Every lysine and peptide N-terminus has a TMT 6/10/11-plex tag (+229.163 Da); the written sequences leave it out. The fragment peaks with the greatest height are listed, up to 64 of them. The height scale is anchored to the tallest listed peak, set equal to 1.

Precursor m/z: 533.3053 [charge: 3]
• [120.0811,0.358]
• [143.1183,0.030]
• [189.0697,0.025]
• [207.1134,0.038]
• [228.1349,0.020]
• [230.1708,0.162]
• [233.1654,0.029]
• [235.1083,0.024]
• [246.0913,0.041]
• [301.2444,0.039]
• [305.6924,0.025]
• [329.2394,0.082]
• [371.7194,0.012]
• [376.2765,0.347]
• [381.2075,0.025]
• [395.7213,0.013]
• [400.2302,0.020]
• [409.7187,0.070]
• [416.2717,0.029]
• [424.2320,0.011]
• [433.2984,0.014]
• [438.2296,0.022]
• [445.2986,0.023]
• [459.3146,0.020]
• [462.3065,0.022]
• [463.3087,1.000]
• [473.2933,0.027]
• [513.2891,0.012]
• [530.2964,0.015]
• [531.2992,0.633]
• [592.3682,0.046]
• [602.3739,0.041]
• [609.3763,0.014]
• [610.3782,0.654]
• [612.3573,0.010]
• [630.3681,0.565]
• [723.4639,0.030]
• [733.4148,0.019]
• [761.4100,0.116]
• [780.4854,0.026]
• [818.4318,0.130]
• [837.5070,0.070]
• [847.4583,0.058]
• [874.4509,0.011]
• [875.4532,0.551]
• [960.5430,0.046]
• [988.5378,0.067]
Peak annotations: [(463.31, "y2+"), (610.38, "y3+"), (531.30, "b3+"), (630.37, "b4+"), (875.45, "b7+"), (120.08, "F immonium"), (376.28, "y1+"), (230.17, "intact tag"), (818.43, "b6+"), (761.41, "b5+"), (329.24, "b1+"), (837.51, "y6+"), (988.54, "b8+"), (847.46, "a7+"), (592.37, "y3-H2O+"), (960.54, "a8+"), (602.37, "a4+"), (246.09, "int MGG"), (301.24, "a1+"), (207.11, "int FS-CO"), (723.46, "y4+"), (416.27, "b2+"), (780.49, "y5+"), (305.69, "y3++"), (189.07, "int MG"), (235.11, "int FS"), (445.30, "y2-H2O+"), (228.13, "int GGL"), (733.41, "a5+"), (513.29, "b3-H2O+"), (612.36, "b4-H2O+")]
Call: VSDVMGGLFSK (prob. 0.99)
PTMs: only the fixed ones
Monoisotopic mass: 1596.8951 Da
Share of listed intensity explained: 94%
Cleavages seen: 10 of 10
Measured neutral mass: 1596.894 Da
Order not fixed by the main ion series: none

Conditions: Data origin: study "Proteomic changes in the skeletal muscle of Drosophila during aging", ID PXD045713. Sample source (organism): Drosophila melanogaster. Conditions of this sample: run type: fraction series; strain: w1118; material: thorax (skeletal muscle), male; mixed conditions: age 1 week and 8 weeks; fraction: 12. The protease used was trypsin. Peptides were fragmented with HCD and the spectra were recorded on Orbitrap Fusion.